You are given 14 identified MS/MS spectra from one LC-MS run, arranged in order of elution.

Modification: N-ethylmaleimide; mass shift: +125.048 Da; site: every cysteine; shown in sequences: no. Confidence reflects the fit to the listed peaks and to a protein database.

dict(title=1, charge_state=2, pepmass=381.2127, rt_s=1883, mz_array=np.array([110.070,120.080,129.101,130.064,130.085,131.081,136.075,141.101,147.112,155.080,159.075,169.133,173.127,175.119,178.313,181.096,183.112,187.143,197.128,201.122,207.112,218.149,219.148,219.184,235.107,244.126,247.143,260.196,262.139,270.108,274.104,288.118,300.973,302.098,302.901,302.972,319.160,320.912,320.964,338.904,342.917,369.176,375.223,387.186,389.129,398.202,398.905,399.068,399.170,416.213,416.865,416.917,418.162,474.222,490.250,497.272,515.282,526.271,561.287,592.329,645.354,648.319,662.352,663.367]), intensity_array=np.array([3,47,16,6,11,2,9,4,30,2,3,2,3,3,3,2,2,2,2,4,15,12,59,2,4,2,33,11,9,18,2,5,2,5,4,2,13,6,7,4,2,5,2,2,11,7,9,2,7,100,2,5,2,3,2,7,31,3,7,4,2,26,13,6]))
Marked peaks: 147.112 y1 +K, 262.139 y2 +D, 319.160 y3 +G, 416.213 y4 +P, 515.282 y5 +V, 662.352 y6 +F, 247.143 b2 +VF, 129.101 y1-H2O, 130.085 y1-NH3, 244.126 y2-H2O, 398.202 y4-H2O, 497.272 y5-H2O, 219.148 a2, 155.080 int(PG), 169.133 int(VP-CO), 197.128 int(VP), 270.108 int(PGD), 369.176 int(VPGD), 120.080 imm. F
Interpretation: VFVPGDK
Probability correct: 0.99

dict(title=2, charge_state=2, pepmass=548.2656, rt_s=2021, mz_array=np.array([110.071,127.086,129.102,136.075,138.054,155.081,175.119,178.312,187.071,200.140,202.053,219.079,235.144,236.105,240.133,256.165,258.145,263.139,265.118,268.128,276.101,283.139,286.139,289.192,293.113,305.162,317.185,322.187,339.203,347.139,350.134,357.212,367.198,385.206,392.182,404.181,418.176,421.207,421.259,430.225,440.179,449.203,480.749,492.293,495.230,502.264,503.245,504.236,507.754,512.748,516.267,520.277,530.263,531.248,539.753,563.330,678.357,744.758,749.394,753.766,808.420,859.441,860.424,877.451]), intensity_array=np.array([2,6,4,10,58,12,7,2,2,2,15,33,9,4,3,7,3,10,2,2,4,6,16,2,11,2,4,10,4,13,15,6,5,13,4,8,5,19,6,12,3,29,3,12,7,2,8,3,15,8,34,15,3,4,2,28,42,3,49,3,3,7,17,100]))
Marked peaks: 175.119 y1 +R, 322.187 y2 +F, 421.259 y3 +V, 492.293 y4 +A, 563.330 y5 +A, 678.357 y6 +D, 749.394 y7 +A, 877.451 y8 +Q, 512.748 y9²⁺ +M[Oxidation], 219.079 b2 +AM[Oxidation], 347.139 b3 +Q, 418.176 b4 +A, 305.162 y2-NH3, 859.441 y8-H2O, 860.424 y8-NH3, 430.225 y8-H2O²⁺, 480.749 y9-CH4SO²⁺, 504.236 y9-NH3²⁺, 155.081 b2-CH4SO, 283.139 b3-CH4SO, 516.267 precursor-CH4SO²⁺, 539.753 precursor-NH3²⁺, 187.071 int(AD), 276.101 int(M[Oxidation]Q)
Interpretation: AM[Oxidation]QADAAVFR
Probability correct: 0.99

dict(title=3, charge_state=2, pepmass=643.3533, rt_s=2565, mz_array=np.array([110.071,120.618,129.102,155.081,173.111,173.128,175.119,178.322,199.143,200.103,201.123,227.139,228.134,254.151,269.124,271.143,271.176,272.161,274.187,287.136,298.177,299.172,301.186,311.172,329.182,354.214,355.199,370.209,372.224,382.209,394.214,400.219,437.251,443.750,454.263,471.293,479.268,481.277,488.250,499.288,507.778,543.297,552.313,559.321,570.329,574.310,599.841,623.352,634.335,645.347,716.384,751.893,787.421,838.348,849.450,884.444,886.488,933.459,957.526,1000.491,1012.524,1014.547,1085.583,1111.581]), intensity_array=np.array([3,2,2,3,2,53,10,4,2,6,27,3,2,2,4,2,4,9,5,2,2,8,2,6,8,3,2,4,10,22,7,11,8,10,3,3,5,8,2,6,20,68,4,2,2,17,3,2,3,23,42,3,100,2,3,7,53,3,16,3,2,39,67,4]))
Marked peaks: 175.119 y1 +R, 716.384 y5, 787.421 y6 +A, 394.214 y6²⁺, 228.134 b3 +GLG, 299.172 b4 +A, 499.288 b6 +SL, 570.329 b7 +A, 1111.581 b11, 481.277 b6-H2O, 552.313 b7-H2O, 271.176 a4, 471.293 a6, 254.151 int(ASL-H2O), 272.161 int(ASL), 329.182 int(LGAS), 110.071 imm. H
Interpretation: GLGASLAHLYQR
Probability correct: 0.85

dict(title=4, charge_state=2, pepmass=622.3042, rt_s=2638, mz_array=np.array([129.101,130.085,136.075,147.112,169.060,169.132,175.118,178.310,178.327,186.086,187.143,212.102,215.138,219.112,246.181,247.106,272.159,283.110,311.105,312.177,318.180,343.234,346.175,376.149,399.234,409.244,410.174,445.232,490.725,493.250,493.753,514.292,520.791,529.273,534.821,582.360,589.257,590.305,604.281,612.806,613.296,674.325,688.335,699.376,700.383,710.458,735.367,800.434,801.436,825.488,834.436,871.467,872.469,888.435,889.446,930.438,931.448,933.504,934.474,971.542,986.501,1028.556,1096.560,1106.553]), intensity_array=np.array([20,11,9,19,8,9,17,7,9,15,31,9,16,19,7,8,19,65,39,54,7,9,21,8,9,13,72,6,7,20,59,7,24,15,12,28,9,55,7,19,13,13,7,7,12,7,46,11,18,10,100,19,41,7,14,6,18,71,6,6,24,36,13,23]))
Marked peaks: 147.112 y1 +K, 246.181 y2 +V, 409.244 y3 +Y, 735.367 y6 +NPD, 834.436 y7 +V, 933.504 y8 +V, 1096.560 y9 +Y, 311.105 b2 +M[Oxidation]Y, 410.174 b3 +V, 129.101 y1-H2O, 130.085 y1-NH3, 247.106 b2-CH4SO, 346.175 b3-CH4SO, 283.110 a2, 590.305 precursor-CH4SO²⁺, 613.296 precursor-H2O²⁺, 376.149 int(PDY), 136.075 imm. Y
Interpretation: M[Oxidation]YVVNPDYVK
Probability correct: 0.99

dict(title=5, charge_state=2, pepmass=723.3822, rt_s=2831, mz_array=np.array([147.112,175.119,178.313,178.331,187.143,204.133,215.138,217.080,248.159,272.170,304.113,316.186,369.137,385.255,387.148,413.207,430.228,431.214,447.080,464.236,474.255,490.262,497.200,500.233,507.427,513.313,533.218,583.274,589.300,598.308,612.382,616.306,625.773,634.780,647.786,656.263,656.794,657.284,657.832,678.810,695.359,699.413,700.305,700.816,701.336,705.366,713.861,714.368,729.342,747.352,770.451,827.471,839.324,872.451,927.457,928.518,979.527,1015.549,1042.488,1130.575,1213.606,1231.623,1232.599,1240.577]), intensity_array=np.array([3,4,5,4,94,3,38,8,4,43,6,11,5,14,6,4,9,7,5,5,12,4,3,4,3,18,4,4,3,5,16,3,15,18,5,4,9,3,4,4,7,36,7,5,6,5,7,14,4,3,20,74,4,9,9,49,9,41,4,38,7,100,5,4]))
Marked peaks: 175.119 y1 +R, 272.170 y2 +P, 385.255 y3 +I, 513.313 y4 +Q, 612.382 y5 +V, 699.413 y6 +S, 770.451 y7 +A, 827.471 y8 +G, 928.518 y9 +T, 1015.549 y10 +S, 1130.575 y11 +D, 1231.623 y12 +T, 215.138 b2 +TI, 316.186 b3 +T, 431.214 b4 +D, 747.352 b8, 1213.606 y12-H2O, 500.233 b5-H2O, 729.342 b8-H2O, 187.143 a2, 217.080 int(TD), 304.113 int(TDS)
Interpretation: TITDSTGASVQIPR
Probability correct: 0.99

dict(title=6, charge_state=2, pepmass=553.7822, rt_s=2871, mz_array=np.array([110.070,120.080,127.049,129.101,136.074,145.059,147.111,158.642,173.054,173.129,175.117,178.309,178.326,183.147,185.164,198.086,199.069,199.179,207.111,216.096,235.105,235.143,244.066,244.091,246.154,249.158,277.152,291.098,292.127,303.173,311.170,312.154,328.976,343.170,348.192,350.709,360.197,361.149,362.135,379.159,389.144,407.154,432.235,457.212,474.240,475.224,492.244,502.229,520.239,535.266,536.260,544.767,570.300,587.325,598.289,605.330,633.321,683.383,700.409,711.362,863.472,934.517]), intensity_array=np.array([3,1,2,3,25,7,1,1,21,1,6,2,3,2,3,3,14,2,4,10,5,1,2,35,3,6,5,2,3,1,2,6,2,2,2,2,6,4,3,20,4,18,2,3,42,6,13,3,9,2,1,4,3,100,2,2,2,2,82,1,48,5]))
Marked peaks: 175.117 y1 +R, 246.154 y2 +A, 360.197 y3 +N, 474.240 y4 +N, 587.325 y5 +L, 700.409 y6 +L, 350.709 y6²⁺, 863.472 y7 +Y, 432.235 y7²⁺, 934.517 y8 +A, 173.054 b2 +DG, 244.091 b3 +A, 407.154 b4 +Y, 520.239 b5 +L, 633.321 b6 +L, 343.170 y3-NH3, 457.212 y4-NH3, 570.300 y5-NH3, 683.383 y6-NH3, 389.144 b4-H2O, 502.229 b5-H2O, 145.059 a2, 216.096 a3, 379.159 a4, 492.244 a5, 605.330 a6, 544.767 precursor-H2O²⁺, 207.111 int(AY-CO), 235.105 int(AY), 249.158 int(YL-CO), 277.152 int(YL), 292.127 int(GAY), 348.192 int(AYL), 136.074 imm. Y
Interpretation: DGAYLLNNAR
Probability correct: 0.99

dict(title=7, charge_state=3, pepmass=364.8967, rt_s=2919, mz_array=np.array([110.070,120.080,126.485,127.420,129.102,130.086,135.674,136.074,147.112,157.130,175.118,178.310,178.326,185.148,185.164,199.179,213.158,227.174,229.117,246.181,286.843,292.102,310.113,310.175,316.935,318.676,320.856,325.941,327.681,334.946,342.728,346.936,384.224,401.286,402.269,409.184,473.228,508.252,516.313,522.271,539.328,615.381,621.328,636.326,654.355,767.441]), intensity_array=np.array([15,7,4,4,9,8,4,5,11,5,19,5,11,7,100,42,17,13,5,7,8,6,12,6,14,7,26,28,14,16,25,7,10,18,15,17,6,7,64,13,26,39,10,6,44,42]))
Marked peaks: 147.112 y1 +K, 246.181 y2 +V, 402.269 y4 +GV, 539.328 y5 +H, 654.355 y6 +D, 327.681 y6²⁺, 767.441 y7 +L, 384.224 y7²⁺, 227.174 b2 +IL, 129.102 y1-H2O, 130.086 y1-NH3, 318.676 y6-H2O²⁺, 199.179 a2, 310.113 int(DHG), 409.184 int(DHGV), 110.070 imm. H
Interpretation: ILVLDHGVVK
Probability correct: 0.99

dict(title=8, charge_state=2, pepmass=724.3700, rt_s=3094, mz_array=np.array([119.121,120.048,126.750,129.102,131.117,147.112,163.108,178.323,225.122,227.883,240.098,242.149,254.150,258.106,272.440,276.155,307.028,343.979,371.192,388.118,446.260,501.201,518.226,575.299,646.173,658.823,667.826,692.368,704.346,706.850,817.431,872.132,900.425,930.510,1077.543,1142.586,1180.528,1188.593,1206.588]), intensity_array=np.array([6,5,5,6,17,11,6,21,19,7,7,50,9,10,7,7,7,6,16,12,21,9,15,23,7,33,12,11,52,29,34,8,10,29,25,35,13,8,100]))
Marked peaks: 147.112 y1 +K, 276.155 y2 +E, 446.260 y4 +GI, 575.299 y5 +E, 704.346 y6 +E, 817.431 y7 +I, 930.510 y8 +L, 1077.543 y9 +M[Oxidation], 1206.588 y10 +E, 667.826 y11²⁺ +Q, 242.149 b2 +IQ, 371.192 b3 +E, 518.226 b4 +M[Oxidation], 129.102 y1-H2O, 1142.586 y10-CH4SO, 1188.593 y10-H2O, 658.823 y11-H2O²⁺, 225.122 b2-NH3, 501.201 b4-NH3, 692.368 precursor-CH4SO²⁺, 240.098 int(QE-H2O), 258.106 int(QE)
Interpretation: IQEM[Oxidation]LIEEGIEK
Probability correct: 0.99

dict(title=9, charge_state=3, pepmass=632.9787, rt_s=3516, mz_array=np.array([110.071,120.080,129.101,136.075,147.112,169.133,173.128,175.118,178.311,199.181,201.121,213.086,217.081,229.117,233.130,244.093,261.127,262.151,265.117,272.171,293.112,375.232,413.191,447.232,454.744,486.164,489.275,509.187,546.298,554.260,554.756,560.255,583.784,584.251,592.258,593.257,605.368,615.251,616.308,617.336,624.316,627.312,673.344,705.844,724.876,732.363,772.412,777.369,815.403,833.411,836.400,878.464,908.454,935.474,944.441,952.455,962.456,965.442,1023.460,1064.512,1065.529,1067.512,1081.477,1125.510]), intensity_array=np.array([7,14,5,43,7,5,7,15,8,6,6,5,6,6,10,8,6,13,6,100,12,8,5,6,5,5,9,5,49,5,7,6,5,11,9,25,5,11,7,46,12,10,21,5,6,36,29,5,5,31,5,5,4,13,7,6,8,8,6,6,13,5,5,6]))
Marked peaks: 175.118 y1 +R, 262.151 y2 +S, 375.232 y3 +I, 489.275 y4 +N, 546.298 y5 +G, 617.336 y6 +A, 732.363 y7 +D, 833.411 y8 +T, 962.456 y9 +E, 1125.510 y10 +Y, 413.191 b3 +FQH, 560.255 b4 +F, 673.344 b5 +L, 772.412 b6 +V, 935.474 b7 +Y, 1064.512 b8 +E, 815.403 y8-H2O, 944.441 y9-H2O, 554.260 y10-H2O²⁺, 554.756 y10-NH3²⁺, 627.312 precursor-NH3³⁺, 173.128 int(IS-CO), 201.121 int(IS), 217.081 int(TD), 244.093 int(DAG), 265.117 int(YE-CO), 293.112 int(YE), 509.187 int(YETD), 110.071 imm. H, 120.080 imm. F, 136.075 imm. Y
Interpretation: FQHFLVYETDAGNISR
Probability correct: 0.99

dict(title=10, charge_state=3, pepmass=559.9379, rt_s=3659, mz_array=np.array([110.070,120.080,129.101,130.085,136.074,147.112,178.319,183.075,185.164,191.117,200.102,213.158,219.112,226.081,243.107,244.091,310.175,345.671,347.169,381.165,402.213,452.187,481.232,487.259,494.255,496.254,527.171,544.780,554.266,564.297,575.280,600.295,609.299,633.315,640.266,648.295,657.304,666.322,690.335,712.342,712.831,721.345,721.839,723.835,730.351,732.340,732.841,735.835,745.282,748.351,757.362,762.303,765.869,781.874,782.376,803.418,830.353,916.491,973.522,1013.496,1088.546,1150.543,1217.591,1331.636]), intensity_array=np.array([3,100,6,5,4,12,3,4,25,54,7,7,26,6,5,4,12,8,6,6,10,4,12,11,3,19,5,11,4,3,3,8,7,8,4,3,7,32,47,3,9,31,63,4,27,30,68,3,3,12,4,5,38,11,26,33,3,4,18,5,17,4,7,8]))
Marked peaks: 147.112 y1 +K, 310.175 y2 +Y, 496.254 y3 +W, 633.315 y4 +H, 690.335 y5 +G, 345.671 y5²⁺, 803.418 y6 +L, 402.213 y6²⁺, 973.522 y8 +GL, 1088.546 y9 +D, 544.780 y9²⁺, 1217.591 y10 +E, 609.299 y10²⁺, 1331.636 y11 +N, 666.322 y11²⁺, 730.351 y12²⁺ +Q, 765.869 y13²⁺ +A, 219.112 b2 +FA, 347.169 b3 +Q, 762.303 b7, 129.101 y1-H2O, 130.085 y1-NH3, 600.295 y10-H2O²⁺, 721.345 y12-H2O²⁺, 721.839 y12-NH3²⁺, 757.362 y13-NH3²⁺, 745.282 b7-NH3, 191.117 a2, 554.266 precursor-NH3³⁺, 200.102 int(AQ), 226.081 int(NE-H2O), 243.107 int(QN), 244.091 int(NE), 381.165 int(GHW), 110.070 imm. H, 120.080 imm. F, 136.074 imm. Y
Interpretation: FAQNEDGLLGHWYK
Probability correct: 0.99

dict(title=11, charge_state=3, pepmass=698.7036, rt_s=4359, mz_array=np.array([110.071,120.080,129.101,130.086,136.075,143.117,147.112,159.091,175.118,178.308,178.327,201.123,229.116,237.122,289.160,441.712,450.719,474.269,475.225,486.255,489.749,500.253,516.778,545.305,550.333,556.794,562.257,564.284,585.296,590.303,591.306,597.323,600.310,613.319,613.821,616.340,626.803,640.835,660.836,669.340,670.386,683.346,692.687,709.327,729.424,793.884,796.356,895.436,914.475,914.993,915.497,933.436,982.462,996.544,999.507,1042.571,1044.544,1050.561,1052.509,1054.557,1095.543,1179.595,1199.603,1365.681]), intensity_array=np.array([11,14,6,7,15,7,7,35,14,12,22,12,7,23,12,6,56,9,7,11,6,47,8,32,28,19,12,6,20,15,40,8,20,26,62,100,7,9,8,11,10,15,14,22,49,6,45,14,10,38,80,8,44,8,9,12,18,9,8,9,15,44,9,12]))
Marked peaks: 175.118 y1 +R, 474.269 y4 +EVA, 545.305 y5 +A, 616.340 y6 +A, 729.424 y7 +I, 915.497 y8 +W, 1044.544 y9 +E, 201.123 b2 +IS, 550.333 b5 +LHV, 1050.561 b10, 1179.595 b11 +E, 590.303 b11²⁺, 1365.681 b12 +W, 683.346 b12²⁺, 516.778 b10-H2O²⁺, 692.687 precursor-H2O³⁺, 110.071 imm. H, 159.091 imm. W
Interpretation: ISLHVPSTSQEWIAAEVAR
Probability correct: 0.99

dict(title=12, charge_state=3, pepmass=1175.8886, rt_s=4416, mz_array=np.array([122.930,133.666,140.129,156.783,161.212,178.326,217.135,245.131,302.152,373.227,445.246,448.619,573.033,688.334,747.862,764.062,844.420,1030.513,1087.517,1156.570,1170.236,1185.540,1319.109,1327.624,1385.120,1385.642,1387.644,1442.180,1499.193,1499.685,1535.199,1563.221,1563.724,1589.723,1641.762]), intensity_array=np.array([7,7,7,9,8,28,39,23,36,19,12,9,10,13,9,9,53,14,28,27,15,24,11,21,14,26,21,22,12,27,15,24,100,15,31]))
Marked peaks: 445.246 y4, 688.334 y6 +QD, 844.420 y8 +GV, 1030.513 y9 +W, 1087.517 y10 +G, 1387.644 y12 +WN, 1589.723 y14 +SD, 1185.540 y23²⁺, 1327.624 y25²⁺ +QR, 1385.120 y26²⁺ +D, 1499.193 y28²⁺ +DI, 1563.221 y30²⁺ +GA, 245.131 b2 +ML, 302.152 b3 +G, 1156.570 b11, 747.862 b15²⁺, 1319.109 y25-NH3²⁺, 217.135 a2, 1499.685 y28²⁺ 13C
Interpretation: MLGVGADIDQRPPGSAGSNLSDWNGWGVQDQAAR
Probability correct: 0.90

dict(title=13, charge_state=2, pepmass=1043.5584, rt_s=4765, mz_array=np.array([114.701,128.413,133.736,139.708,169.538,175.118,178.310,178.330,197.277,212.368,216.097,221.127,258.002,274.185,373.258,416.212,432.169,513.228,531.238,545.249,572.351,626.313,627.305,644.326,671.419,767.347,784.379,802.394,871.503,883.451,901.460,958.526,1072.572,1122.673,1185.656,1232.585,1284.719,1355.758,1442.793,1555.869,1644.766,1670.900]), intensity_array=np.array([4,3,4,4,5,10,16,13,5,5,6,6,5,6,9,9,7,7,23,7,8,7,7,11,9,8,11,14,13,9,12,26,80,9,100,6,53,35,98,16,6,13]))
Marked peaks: 175.118 y1 +R, 274.185 y2 +V, 373.258 y3 +V, 572.351 y5 +QA, 671.419 y6 +V, 871.503 y8 +AE, 958.526 y9 +S, 1072.572 y10 +N, 1185.656 y11 +I, 1284.719 y12 +V, 1355.758 y13 +A, 1442.793 y14 +S, 1555.869 y15 +I, 1670.900 y16 +D, 416.212 b4, 531.238 b5 +D, 644.326 b6 +I, 802.394 b8 +SA, 901.460 b9 +V, 513.228 b5-H2O, 626.313 b6-H2O, 784.379 b8-H2O, 883.451 b9-H2O, 216.097 int(TN), 432.169 int(TNTD)
Interpretation: VTNTDISAVINSAEVQAVVR
Probability correct: 0.99

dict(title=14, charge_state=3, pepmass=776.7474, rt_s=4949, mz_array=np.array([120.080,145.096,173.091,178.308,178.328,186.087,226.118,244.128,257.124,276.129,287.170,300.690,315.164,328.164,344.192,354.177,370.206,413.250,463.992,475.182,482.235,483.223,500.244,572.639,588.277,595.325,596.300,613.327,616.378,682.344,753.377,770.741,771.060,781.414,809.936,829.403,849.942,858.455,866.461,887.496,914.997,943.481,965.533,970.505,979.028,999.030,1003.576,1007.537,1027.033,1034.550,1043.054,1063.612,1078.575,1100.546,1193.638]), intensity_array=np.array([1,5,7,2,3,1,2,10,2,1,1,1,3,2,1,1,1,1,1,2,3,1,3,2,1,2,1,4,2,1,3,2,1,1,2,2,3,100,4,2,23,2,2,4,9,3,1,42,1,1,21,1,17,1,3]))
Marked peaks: 616.378 y5, 887.496 y7 +RD, 781.414 y13²⁺, 809.936 y14²⁺ +G, 858.455 y15²⁺ +P, 914.997 y16²⁺ +I, 979.028 y17²⁺ +Q, 1007.537 y18²⁺ +G, 1043.054 y19²⁺ +A, 1078.575 y20²⁺ +A, 173.091 b2 +TA, 244.128 b3 +A, 315.164 b4 +A, 500.244 b6 +GQ, 613.327 b7 +I, 849.942 y15-NH3²⁺, 970.505 y17-NH3²⁺, 999.030 y18-NH3²⁺, 1034.550 y19-NH3²⁺, 226.118 b3-H2O, 354.177 b5-H2O, 482.235 b6-H2O, 483.223 b6-NH3, 595.325 b7-H2O, 596.300 b7-NH3, 145.096 a2, 287.170 a4, 770.741 precursor-H2O³⁺, 771.060 precursor-NH3³⁺, 186.087 int(GQ), 257.124 int(AGQ), 370.206 int(AGQI), 120.080 imm. F
Interpretation: TAAAGQIPGFAELVDRDTILNR
Probability correct: 0.90

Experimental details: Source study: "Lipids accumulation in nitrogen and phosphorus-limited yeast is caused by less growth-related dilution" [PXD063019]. The study's record names Yarrowia lipolytica and Rhodotorula toruloides. The sample: strain: IFO0880; material: cells; method: label-free data-dependent acquisition, Orbitrap Fusion Lumos. The protease here was trypsin. Fragmentation was done with HCD.